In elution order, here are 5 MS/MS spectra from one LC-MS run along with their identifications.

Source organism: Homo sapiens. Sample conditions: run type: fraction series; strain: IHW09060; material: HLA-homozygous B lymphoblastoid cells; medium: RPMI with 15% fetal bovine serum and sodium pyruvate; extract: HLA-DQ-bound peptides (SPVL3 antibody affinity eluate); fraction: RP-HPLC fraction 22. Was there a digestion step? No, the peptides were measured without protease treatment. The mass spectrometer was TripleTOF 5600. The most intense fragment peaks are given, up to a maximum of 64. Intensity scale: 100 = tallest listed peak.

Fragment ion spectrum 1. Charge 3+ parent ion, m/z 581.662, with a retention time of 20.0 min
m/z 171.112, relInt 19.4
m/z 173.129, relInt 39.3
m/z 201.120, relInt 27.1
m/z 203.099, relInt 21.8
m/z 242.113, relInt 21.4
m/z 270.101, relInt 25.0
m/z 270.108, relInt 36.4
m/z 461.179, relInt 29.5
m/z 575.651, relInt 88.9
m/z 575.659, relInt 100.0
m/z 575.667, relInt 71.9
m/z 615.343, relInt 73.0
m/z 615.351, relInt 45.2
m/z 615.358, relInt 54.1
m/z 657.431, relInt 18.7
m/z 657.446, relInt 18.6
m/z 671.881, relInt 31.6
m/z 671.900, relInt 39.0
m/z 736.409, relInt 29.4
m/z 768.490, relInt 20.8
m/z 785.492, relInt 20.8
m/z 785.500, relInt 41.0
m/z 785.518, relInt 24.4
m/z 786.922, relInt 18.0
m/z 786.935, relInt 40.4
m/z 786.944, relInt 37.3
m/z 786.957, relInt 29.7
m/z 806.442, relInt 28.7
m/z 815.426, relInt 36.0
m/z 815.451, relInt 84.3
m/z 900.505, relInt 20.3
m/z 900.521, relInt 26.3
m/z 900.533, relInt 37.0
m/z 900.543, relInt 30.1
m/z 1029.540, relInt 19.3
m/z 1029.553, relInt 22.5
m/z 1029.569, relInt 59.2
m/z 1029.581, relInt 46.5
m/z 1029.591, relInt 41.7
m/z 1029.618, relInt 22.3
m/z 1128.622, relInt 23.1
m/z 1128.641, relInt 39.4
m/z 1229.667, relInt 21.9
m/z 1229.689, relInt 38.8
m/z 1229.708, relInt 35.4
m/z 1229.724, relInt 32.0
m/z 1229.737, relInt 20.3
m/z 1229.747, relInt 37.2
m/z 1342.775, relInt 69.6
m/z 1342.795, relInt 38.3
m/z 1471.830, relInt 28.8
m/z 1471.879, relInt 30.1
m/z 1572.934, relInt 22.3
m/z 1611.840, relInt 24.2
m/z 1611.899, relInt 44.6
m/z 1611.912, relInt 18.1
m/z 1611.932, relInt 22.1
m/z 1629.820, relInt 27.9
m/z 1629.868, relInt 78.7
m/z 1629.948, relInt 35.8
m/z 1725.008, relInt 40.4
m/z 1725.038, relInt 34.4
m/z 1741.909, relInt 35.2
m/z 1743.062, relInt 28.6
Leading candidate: LGTEITVEDQLARGLK
How sure: 0.99
Alternative assignments: nothing close
Mods: none
Matched intensity: 38%
Taxon: Homo sapiens
Peak labels:
m/z 171.112, relInt 19.4, ion b2
m/z 173.129, relInt 39.3, ion n/a
m/z 201.120, relInt 27.1, ion n/a
m/z 203.099, relInt 21.8, ion n/a
m/z 242.113, relInt 21.4, ion n/a
m/z 270.101, relInt 25.0, ion n/a
m/z 270.108, relInt 36.4, ion n/a
m/z 461.179, relInt 29.5, ion n/a
m/z 575.651, relInt 88.9, ion n/a
m/z 575.659, relInt 100.0, ion p-H2O+++
m/z 575.667, relInt 71.9, ion n/a
m/z 615.343, relInt 73.0, ion b6
m/z 615.351, relInt 45.2, ion n/a
m/z 615.358, relInt 54.1, ion n/a
m/z 657.431, relInt 18.7, ion n/a
m/z 657.446, relInt 18.6, ion y6
m/z 671.881, relInt 31.6, ion y12++
m/z 671.900, relInt 39.0, ion n/a
m/z 736.409, relInt 29.4, ion y13++
m/z 768.490, relInt 20.8, ion y7-NH3
m/z 785.492, relInt 20.8, ion n/a
m/z 785.500, relInt 41.0, ion y7
m/z 785.518, relInt 24.4, ion n/a
m/z 786.922, relInt 18.0, ion n/a
m/z 786.935, relInt 40.4, ion y14++
m/z 786.944, relInt 37.3, ion n/a
m/z 786.957, relInt 29.7, ion n/a
m/z 806.442, relInt 28.7, ion y15-H2O++
m/z 815.426, relInt 36.0, ion n/a
m/z 815.451, relInt 84.3, ion y15++
m/z 900.505, relInt 20.3, ion n/a
m/z 900.521, relInt 26.3, ion y8
m/z 900.533, relInt 37.0, ion n/a
m/z 900.543, relInt 30.1, ion n/a
m/z 1029.540, relInt 19.3, ion n/a
m/z 1029.553, relInt 22.5, ion n/a
m/z 1029.569, relInt 59.2, ion y9
m/z 1029.581, relInt 46.5, ion n/a
m/z 1029.591, relInt 41.7, ion n/a
m/z 1029.618, relInt 22.3, ion n/a
m/z 1128.622, relInt 23.1, ion n/a
m/z 1128.641, relInt 39.4, ion y10
m/z 1229.667, relInt 21.9, ion n/a
m/z 1229.689, relInt 38.8, ion y11
m/z 1229.708, relInt 35.4, ion n/a
m/z 1229.724, relInt 32.0, ion n/a
m/z 1229.737, relInt 20.3, ion n/a
m/z 1229.747, relInt 37.2, ion n/a
m/z 1342.775, relInt 69.6, ion y12
m/z 1342.795, relInt 38.3, ion n/a
m/z 1471.830, relInt 28.8, ion y13
m/z 1471.879, relInt 30.1, ion n/a
m/z 1572.934, relInt 22.3, ion n/a
m/z 1611.840, relInt 24.2, ion n/a
m/z 1611.899, relInt 44.6, ion y15-H2O
m/z 1611.912, relInt 18.1, ion n/a
m/z 1611.932, relInt 22.1, ion n/a
m/z 1629.820, relInt 27.9, ion n/a
m/z 1629.868, relInt 78.7, ion y15
m/z 1629.948, relInt 35.8, ion n/a
m/z 1725.008, relInt 40.4, ion n/a
m/z 1725.038, relInt 34.4, ion n/a
m/z 1741.909, relInt 35.2, ion n/a
m/z 1743.062, relInt 28.6, ion n/a

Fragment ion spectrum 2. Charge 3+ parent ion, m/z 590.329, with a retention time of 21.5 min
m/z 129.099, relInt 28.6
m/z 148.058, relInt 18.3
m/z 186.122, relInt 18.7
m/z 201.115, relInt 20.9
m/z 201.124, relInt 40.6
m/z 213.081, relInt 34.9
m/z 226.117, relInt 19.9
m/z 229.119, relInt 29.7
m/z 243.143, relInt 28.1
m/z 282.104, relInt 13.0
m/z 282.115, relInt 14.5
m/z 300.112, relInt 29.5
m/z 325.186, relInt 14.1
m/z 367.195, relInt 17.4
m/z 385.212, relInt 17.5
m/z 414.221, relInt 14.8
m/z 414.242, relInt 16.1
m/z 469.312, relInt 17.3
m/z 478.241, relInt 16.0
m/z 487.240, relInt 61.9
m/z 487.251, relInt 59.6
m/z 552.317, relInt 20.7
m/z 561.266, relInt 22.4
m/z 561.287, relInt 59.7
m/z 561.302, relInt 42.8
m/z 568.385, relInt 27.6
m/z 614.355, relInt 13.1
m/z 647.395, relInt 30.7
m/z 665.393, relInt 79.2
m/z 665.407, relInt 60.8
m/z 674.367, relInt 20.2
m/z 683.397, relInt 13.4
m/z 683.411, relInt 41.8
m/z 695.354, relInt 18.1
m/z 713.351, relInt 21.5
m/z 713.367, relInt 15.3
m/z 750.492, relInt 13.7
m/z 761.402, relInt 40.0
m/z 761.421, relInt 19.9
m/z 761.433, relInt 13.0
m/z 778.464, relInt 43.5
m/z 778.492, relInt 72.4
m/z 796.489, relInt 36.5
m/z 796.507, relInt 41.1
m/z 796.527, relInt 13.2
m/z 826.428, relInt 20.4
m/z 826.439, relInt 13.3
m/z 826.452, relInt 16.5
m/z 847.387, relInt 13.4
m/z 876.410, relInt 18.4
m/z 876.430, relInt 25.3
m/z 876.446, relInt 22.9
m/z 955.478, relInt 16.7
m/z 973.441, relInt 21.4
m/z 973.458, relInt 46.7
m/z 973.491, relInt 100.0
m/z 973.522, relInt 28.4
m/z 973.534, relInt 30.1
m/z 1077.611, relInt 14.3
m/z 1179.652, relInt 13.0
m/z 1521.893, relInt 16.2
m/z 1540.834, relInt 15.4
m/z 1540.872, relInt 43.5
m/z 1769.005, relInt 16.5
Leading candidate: EVVNKLIPDSIGKDIE
How sure: 0.99
Alternative assignments: nothing close
Mods: none
Matched intensity: 44%
Taxon: Homo sapiens
Peak labels:
m/z 129.099, relInt 28.6, ion n/a
m/z 148.058, relInt 18.3, ion y1
m/z 186.122, relInt 18.7, ion GK internal
m/z 201.115, relInt 20.9, ion n/a
m/z 201.124, relInt 40.6, ion a2
m/z 213.081, relInt 34.9, ion n/a
m/z 226.117, relInt 19.9, ion n/a
m/z 229.119, relInt 29.7, ion b2
m/z 243.143, relInt 28.1, ion NK internal
m/z 282.104, relInt 13.0, ion n/a
m/z 282.115, relInt 14.5, ion n/a
m/z 300.112, relInt 29.5, ion n/a
m/z 325.186, relInt 14.1, ion n/a
m/z 367.195, relInt 17.4, ion n/a
m/z 385.212, relInt 17.5, ion n/a
m/z 414.221, relInt 14.8, ion n/a
m/z 414.242, relInt 16.1, ion n/a
m/z 469.312, relInt 17.3, ion NKLI internal
m/z 478.241, relInt 16.0, ion y9-H2O++
m/z 487.240, relInt 61.9, ion y9++
m/z 487.251, relInt 59.6, ion n/a
m/z 552.317, relInt 20.7, ion b5-H2O
m/z 561.266, relInt 22.4, ion n/a
m/z 561.287, relInt 59.7, ion y5
m/z 561.302, relInt 42.8, ion n/a
m/z 568.385, relInt 27.6, ion n/a
m/z 614.355, relInt 13.1, ion n/a
m/z 647.395, relInt 30.7, ion n/a
m/z 665.393, relInt 79.2, ion b6-H2O
m/z 665.407, relInt 60.8, ion n/a
m/z 674.367, relInt 20.2, ion y6
m/z 683.397, relInt 13.4, ion n/a
m/z 683.411, relInt 41.8, ion b6
m/z 695.354, relInt 18.1, ion n/a
m/z 713.351, relInt 21.5, ion n/a
m/z 713.367, relInt 15.3, ion n/a
m/z 750.492, relInt 13.7, ion n/a
m/z 761.402, relInt 40.0, ion y7
m/z 761.421, relInt 19.9, ion n/a
m/z 761.433, relInt 13.0, ion n/a
m/z 778.464, relInt 43.5, ion n/a
m/z 778.492, relInt 72.4, ion b7-H2O
m/z 796.489, relInt 36.5, ion b7
m/z 796.507, relInt 41.1, ion n/a
m/z 796.527, relInt 13.2, ion n/a
m/z 826.428, relInt 20.4, ion n/a
m/z 826.439, relInt 13.3, ion n/a
m/z 826.452, relInt 16.5, ion n/a
m/z 847.387, relInt 13.4, ion n/a
m/z 876.410, relInt 18.4, ion n/a
m/z 876.430, relInt 25.3, ion y8
m/z 876.446, relInt 22.9, ion n/a
m/z 955.478, relInt 16.7, ion y9-H2O
m/z 973.441, relInt 21.4, ion n/a
m/z 973.458, relInt 46.7, ion n/a
m/z 973.491, relInt 100.0, ion y9
m/z 973.522, relInt 28.4, ion n/a
m/z 973.534, relInt 30.1, ion n/a
m/z 1077.611, relInt 14.3, ion b10-H2O
m/z 1179.652, relInt 13.0, ion n/a
m/z 1521.893, relInt 16.2, ion n/a
m/z 1540.834, relInt 15.4, ion n/a
m/z 1540.872, relInt 43.5, ion y14
m/z 1769.005, relInt 16.5, ion n/a

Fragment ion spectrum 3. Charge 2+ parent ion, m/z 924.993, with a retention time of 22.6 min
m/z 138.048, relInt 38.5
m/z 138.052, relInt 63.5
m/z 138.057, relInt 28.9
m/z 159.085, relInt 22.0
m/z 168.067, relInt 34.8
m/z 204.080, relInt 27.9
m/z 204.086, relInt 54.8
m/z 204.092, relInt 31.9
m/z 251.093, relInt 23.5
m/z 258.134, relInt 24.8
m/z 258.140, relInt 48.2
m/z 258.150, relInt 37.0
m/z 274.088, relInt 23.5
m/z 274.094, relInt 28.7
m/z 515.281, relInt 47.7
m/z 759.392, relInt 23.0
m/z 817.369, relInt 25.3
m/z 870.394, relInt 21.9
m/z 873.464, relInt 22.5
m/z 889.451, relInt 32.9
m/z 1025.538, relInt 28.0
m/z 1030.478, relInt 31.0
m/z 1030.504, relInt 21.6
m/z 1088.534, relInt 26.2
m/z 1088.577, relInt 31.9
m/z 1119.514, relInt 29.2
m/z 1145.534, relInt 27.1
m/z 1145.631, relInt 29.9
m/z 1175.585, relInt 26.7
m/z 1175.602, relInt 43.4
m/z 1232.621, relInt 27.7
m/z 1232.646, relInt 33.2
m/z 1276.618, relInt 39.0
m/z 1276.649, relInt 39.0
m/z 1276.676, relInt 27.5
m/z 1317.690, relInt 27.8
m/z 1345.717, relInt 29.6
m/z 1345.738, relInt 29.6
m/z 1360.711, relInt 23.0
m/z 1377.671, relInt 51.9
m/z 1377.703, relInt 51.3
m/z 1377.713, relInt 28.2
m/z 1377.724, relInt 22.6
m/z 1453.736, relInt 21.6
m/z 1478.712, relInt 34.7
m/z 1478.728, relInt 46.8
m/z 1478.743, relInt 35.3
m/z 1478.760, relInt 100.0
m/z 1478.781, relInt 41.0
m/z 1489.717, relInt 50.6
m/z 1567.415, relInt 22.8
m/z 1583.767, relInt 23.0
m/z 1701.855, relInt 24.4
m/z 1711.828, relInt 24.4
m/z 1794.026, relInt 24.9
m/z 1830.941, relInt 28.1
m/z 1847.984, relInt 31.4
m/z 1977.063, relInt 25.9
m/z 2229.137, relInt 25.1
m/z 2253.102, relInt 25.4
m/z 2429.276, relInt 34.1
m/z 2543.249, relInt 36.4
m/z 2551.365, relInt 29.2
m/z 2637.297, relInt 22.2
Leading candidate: TGVITTTSSQLDRELID
How sure: 0.99
Alternative assignments: nothing close
Mods: none
Matched intensity: 16%
Taxon: Homo sapiens
Peak labels:
m/z 138.048, relInt 38.5, ion n/a
m/z 138.052, relInt 63.5, ion n/a
m/z 138.057, relInt 28.9, ion n/a
m/z 159.085, relInt 22.0, ion n/a
m/z 168.067, relInt 34.8, ion n/a
m/z 204.080, relInt 27.9, ion n/a
m/z 204.086, relInt 54.8, ion n/a
m/z 204.092, relInt 31.9, ion n/a
m/z 251.093, relInt 23.5, ion n/a
m/z 258.134, relInt 24.8, ion n/a
m/z 258.140, relInt 48.2, ion b3
m/z 258.150, relInt 37.0, ion n/a
m/z 274.088, relInt 23.5, ion n/a
m/z 274.094, relInt 28.7, ion n/a
m/z 515.281, relInt 47.7, ion n/a
m/z 759.392, relInt 23.0, ion n/a
m/z 817.369, relInt 25.3, ion n/a
m/z 870.394, relInt 21.9, ion n/a
m/z 873.464, relInt 22.5, ion y7
m/z 889.451, relInt 32.9, ion n/a
m/z 1025.538, relInt 28.0, ion n/a
m/z 1030.478, relInt 31.0, ion n/a
m/z 1030.504, relInt 21.6, ion n/a
m/z 1088.534, relInt 26.2, ion n/a
m/z 1088.577, relInt 31.9, ion y9
m/z 1119.514, relInt 29.2, ion n/a
m/z 1145.534, relInt 27.1, ion n/a
m/z 1145.631, relInt 29.9, ion n/a
m/z 1175.585, relInt 26.7, ion y10
m/z 1175.602, relInt 43.4, ion n/a
m/z 1232.621, relInt 27.7, ion n/a
m/z 1232.646, relInt 33.2, ion n/a
m/z 1276.618, relInt 39.0, ion n/a
m/z 1276.649, relInt 39.0, ion y11
m/z 1276.676, relInt 27.5, ion n/a
m/z 1317.690, relInt 27.8, ion n/a
m/z 1345.717, relInt 29.6, ion n/a
m/z 1345.738, relInt 29.6, ion n/a
m/z 1360.711, relInt 23.0, ion b13
m/z 1377.671, relInt 51.9, ion y12
m/z 1377.703, relInt 51.3, ion n/a
m/z 1377.713, relInt 28.2, ion n/a
m/z 1377.724, relInt 22.6, ion n/a
m/z 1453.736, relInt 21.6, ion n/a
m/z 1478.712, relInt 34.7, ion n/a
m/z 1478.728, relInt 46.8, ion y13
m/z 1478.743, relInt 35.3, ion n/a
m/z 1478.760, relInt 100.0, ion n/a
m/z 1478.781, relInt 41.0, ion n/a
m/z 1489.717, relInt 50.6, ion b14
m/z 1567.415, relInt 22.8, ion n/a
m/z 1583.767, relInt 23.0, ion n/a
m/z 1701.855, relInt 24.4, ion n/a
m/z 1711.828, relInt 24.4, ion n/a
m/z 1794.026, relInt 24.9, ion n/a
m/z 1830.941, relInt 28.1, ion n/a
m/z 1847.984, relInt 31.4, ion n/a
m/z 1977.063, relInt 25.9, ion n/a
m/z 2229.137, relInt 25.1, ion n/a
m/z 2253.102, relInt 25.4, ion n/a
m/z 2429.276, relInt 34.1, ion n/a
m/z 2543.249, relInt 36.4, ion n/a
m/z 2551.365, relInt 29.2, ion n/a
m/z 2637.297, relInt 22.2, ion n/a

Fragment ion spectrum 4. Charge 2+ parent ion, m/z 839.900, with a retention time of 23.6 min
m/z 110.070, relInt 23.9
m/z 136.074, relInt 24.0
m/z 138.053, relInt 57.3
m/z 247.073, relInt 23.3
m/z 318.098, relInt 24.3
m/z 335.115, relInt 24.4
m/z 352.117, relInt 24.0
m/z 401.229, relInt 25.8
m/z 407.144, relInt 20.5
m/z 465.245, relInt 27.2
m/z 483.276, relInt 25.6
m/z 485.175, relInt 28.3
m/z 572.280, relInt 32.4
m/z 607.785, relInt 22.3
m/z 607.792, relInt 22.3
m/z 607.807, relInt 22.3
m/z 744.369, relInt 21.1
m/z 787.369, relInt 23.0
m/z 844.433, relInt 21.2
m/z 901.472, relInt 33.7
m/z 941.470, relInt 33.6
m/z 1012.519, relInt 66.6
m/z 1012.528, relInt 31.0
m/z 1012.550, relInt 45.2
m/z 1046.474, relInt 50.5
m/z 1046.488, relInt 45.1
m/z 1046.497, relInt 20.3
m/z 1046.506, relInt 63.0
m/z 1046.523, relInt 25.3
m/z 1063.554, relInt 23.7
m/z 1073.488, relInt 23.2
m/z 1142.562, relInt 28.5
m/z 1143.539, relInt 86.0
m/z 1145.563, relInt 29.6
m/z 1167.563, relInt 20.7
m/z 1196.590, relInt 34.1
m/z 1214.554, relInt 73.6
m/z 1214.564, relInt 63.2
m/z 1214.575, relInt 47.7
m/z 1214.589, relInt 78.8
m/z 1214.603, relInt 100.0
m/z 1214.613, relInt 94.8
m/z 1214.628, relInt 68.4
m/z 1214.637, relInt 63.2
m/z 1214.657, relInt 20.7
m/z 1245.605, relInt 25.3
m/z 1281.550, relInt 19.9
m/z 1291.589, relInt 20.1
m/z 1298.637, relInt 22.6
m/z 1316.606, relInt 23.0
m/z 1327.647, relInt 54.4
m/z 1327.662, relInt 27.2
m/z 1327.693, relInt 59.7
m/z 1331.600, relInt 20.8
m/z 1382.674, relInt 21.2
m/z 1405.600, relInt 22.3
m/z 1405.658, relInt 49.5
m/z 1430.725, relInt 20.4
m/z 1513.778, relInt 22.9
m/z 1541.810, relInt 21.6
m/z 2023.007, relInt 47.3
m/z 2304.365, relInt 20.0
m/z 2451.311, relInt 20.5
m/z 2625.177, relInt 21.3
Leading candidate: APPNRTIFDSDLMDS
How sure: 0.90
Alternative assignments: nothing close
Mods: none
Matched intensity: 9%
Taxon: Homo sapiens
Peak labels:
m/z 110.070, relInt 23.9, ion n/a
m/z 136.074, relInt 24.0, ion n/a
m/z 138.053, relInt 57.3, ion n/a
m/z 247.073, relInt 23.3, ion n/a
m/z 318.098, relInt 24.3, ion n/a
m/z 335.115, relInt 24.4, ion n/a
m/z 352.117, relInt 24.0, ion y3
m/z 401.229, relInt 25.8, ion n/a
m/z 407.144, relInt 20.5, ion n/a
m/z 465.245, relInt 27.2, ion n/a
m/z 483.276, relInt 25.6, ion n/a
m/z 485.175, relInt 28.3, ion n/a
m/z 572.280, relInt 32.4, ion n/a
m/z 607.785, relInt 22.3, ion n/a
m/z 607.792, relInt 22.3, ion b11++
m/z 607.807, relInt 22.3, ion n/a
m/z 744.369, relInt 21.1, ion n/a
m/z 787.369, relInt 23.0, ion b14++
m/z 844.433, relInt 21.2, ion n/a
m/z 901.472, relInt 33.7, ion n/a
m/z 941.470, relInt 33.6, ion n/a
m/z 1012.519, relInt 66.6, ion b9
m/z 1012.528, relInt 31.0, ion n/a
m/z 1012.550, relInt 45.2, ion n/a
m/z 1046.474, relInt 50.5, ion n/a
m/z 1046.488, relInt 45.1, ion n/a
m/z 1046.497, relInt 20.3, ion n/a
m/z 1046.506, relInt 63.0, ion n/a
m/z 1046.523, relInt 25.3, ion n/a
m/z 1063.554, relInt 23.7, ion n/a
m/z 1073.488, relInt 23.2, ion n/a
m/z 1142.562, relInt 28.5, ion n/a
m/z 1143.539, relInt 86.0, ion n/a
m/z 1145.563, relInt 29.6, ion n/a
m/z 1167.563, relInt 20.7, ion n/a
m/z 1196.590, relInt 34.1, ion n/a
m/z 1214.554, relInt 73.6, ion n/a
m/z 1214.564, relInt 63.2, ion n/a
m/z 1214.575, relInt 47.7, ion b11
m/z 1214.589, relInt 78.8, ion n/a
m/z 1214.603, relInt 100.0, ion n/a
m/z 1214.613, relInt 94.8, ion n/a
m/z 1214.628, relInt 68.4, ion n/a
m/z 1214.637, relInt 63.2, ion n/a
m/z 1214.657, relInt 20.7, ion n/a
m/z 1245.605, relInt 25.3, ion n/a
m/z 1281.550, relInt 19.9, ion n/a
m/z 1291.589, relInt 20.1, ion n/a
m/z 1298.637, relInt 22.6, ion n/a
m/z 1316.606, relInt 23.0, ion n/a
m/z 1327.647, relInt 54.4, ion n/a
m/z 1327.662, relInt 27.2, ion b12
m/z 1327.693, relInt 59.7, ion n/a
m/z 1331.600, relInt 20.8, ion n/a
m/z 1382.674, relInt 21.2, ion n/a
m/z 1405.600, relInt 22.3, ion n/a
m/z 1405.658, relInt 49.5, ion n/a
m/z 1430.725, relInt 20.4, ion n/a
m/z 1513.778, relInt 22.9, ion n/a
m/z 1541.810, relInt 21.6, ion n/a
m/z 2023.007, relInt 47.3, ion n/a
m/z 2304.365, relInt 20.0, ion n/a
m/z 2451.311, relInt 20.5, ion n/a
m/z 2625.177, relInt 21.3, ion n/a

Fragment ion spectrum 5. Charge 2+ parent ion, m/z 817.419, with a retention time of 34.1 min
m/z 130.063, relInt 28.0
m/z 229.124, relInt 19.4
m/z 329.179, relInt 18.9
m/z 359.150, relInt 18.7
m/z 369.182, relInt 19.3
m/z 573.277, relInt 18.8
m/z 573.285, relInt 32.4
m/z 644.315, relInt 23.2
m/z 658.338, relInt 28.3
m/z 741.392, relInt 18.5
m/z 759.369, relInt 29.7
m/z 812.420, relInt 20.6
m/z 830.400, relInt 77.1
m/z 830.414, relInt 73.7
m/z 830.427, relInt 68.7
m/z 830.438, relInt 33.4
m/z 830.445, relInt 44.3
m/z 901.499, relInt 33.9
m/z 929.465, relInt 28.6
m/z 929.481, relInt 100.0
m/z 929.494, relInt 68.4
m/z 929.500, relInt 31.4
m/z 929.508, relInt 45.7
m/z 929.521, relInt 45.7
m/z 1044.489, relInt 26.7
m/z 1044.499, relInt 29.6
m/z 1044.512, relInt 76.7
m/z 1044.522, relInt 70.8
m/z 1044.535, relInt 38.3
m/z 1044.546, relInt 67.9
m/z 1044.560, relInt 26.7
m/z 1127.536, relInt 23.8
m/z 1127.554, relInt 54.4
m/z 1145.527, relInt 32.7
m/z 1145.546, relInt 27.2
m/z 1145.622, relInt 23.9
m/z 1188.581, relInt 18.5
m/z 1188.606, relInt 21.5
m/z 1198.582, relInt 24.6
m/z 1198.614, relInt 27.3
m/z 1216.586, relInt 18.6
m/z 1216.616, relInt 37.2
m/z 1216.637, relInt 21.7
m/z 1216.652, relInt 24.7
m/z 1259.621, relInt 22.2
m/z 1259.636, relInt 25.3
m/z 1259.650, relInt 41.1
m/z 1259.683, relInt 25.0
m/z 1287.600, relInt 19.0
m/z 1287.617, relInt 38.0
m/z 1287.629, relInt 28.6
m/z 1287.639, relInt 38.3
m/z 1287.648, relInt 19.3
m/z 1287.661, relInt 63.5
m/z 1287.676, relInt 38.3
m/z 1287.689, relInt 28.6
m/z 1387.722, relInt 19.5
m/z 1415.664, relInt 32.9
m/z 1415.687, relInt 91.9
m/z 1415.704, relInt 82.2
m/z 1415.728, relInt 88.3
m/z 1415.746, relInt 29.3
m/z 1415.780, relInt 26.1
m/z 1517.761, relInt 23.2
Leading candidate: DLRSWTAVDTAAQIS
How sure: 0.99
Alternative assignments: nothing close
Mods: none
Matched intensity: 33%
Taxon: Homo sapiens
Peak labels:
m/z 130.063, relInt 28.0, ion n/a
m/z 229.124, relInt 19.4, ion b2
m/z 329.179, relInt 18.9, ion y3-H2O
m/z 359.150, relInt 18.7, ion DTAA internal
m/z 369.182, relInt 19.3, ion n/a
m/z 573.277, relInt 18.8, ion n/a
m/z 573.285, relInt 32.4, ion b10++
m/z 644.315, relInt 23.2, ion b12++
m/z 658.338, relInt 28.3, ion b5
m/z 741.392, relInt 18.5, ion n/a
m/z 759.369, relInt 29.7, ion b6
m/z 812.420, relInt 20.6, ion b7-H2O
m/z 830.400, relInt 77.1, ion n/a
m/z 830.414, relInt 73.7, ion b7
m/z 830.427, relInt 68.7, ion n/a
m/z 830.438, relInt 33.4, ion n/a
m/z 830.445, relInt 44.3, ion n/a
m/z 901.499, relInt 33.9, ion a8
m/z 929.465, relInt 28.6, ion n/a
m/z 929.481, relInt 100.0, ion b8
m/z 929.494, relInt 68.4, ion n/a
m/z 929.500, relInt 31.4, ion n/a
m/z 929.508, relInt 45.7, ion n/a
m/z 929.521, relInt 45.7, ion n/a
m/z 1044.489, relInt 26.7, ion n/a
m/z 1044.499, relInt 29.6, ion n/a
m/z 1044.512, relInt 76.7, ion b9
m/z 1044.522, relInt 70.8, ion n/a
m/z 1044.535, relInt 38.3, ion n/a
m/z 1044.546, relInt 67.9, ion n/a
m/z 1044.560, relInt 26.7, ion n/a
m/z 1127.536, relInt 23.8, ion n/a
m/z 1127.554, relInt 54.4, ion b10-H2O
m/z 1145.527, relInt 32.7, ion n/a
m/z 1145.546, relInt 27.2, ion b10
m/z 1145.622, relInt 23.9, ion n/a
m/z 1188.581, relInt 18.5, ion n/a
m/z 1188.606, relInt 21.5, ion a11
m/z 1198.582, relInt 24.6, ion b11-H2O
m/z 1198.614, relInt 27.3, ion n/a
m/z 1216.586, relInt 18.6, ion b11
m/z 1216.616, relInt 37.2, ion n/a
m/z 1216.637, relInt 21.7, ion n/a
m/z 1216.652, relInt 24.7, ion n/a
m/z 1259.621, relInt 22.2, ion n/a
m/z 1259.636, relInt 25.3, ion a12
m/z 1259.650, relInt 41.1, ion n/a
m/z 1259.683, relInt 25.0, ion n/a
m/z 1287.600, relInt 19.0, ion n/a
m/z 1287.617, relInt 38.0, ion n/a
m/z 1287.629, relInt 28.6, ion b12
m/z 1287.639, relInt 38.3, ion n/a
m/z 1287.648, relInt 19.3, ion n/a
m/z 1287.661, relInt 63.5, ion n/a
m/z 1287.676, relInt 38.3, ion n/a
m/z 1287.689, relInt 28.6, ion n/a
m/z 1387.722, relInt 19.5, ion y13-H2O
m/z 1415.664, relInt 32.9, ion n/a
m/z 1415.687, relInt 91.9, ion b13
m/z 1415.704, relInt 82.2, ion n/a
m/z 1415.728, relInt 88.3, ion n/a
m/z 1415.746, relInt 29.3, ion n/a
m/z 1415.780, relInt 26.1, ion n/a
m/z 1517.761, relInt 23.2, ion n/a